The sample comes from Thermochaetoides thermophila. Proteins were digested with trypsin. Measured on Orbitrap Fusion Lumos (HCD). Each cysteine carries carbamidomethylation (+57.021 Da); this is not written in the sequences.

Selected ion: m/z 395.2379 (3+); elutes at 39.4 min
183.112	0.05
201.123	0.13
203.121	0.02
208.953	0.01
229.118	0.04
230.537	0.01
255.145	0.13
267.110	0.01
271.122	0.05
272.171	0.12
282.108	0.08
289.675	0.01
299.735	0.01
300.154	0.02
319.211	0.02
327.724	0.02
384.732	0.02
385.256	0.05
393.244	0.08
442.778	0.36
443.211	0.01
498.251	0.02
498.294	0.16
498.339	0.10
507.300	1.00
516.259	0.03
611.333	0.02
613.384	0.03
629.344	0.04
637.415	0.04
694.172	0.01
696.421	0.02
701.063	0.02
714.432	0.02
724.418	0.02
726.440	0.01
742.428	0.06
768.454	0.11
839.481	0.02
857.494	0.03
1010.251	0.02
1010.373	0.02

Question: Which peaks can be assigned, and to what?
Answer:
| m/z | ion |
|---|---|
| 272.171 | y2 |
| 385.256 | y3 |
| 498.339 | y4 |
| 327.724 | y5^2 |
| 393.244 | y6^2 |
| 442.778 | y7^2 |
| 507.300 | y8^2 |
| 300.154 | b3 |
| 255.145 | y2-17 |
| 637.415 | y5-17 |
| 319.211 | y5-17^2 |
| 768.454 | y6-17 |
| 384.732 | y6-17^2 |
| 498.294 | y8-18^2 |
| 201.123 | internal-EV-28 |
| 229.118 | internal-EV |
| 516.259 | internal-EVMR |

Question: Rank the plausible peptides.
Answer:
- GLEVMRILPR | 0.99

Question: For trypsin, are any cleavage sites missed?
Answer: 1 found, after R6.

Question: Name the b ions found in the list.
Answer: b3.

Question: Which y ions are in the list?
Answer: y2, y3, y4, y5, y6, y7 and y8.

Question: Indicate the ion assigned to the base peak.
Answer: For m/z 507.300, the assignment is y8^2: the last 8 residues (EVMRILPR), charge 2+.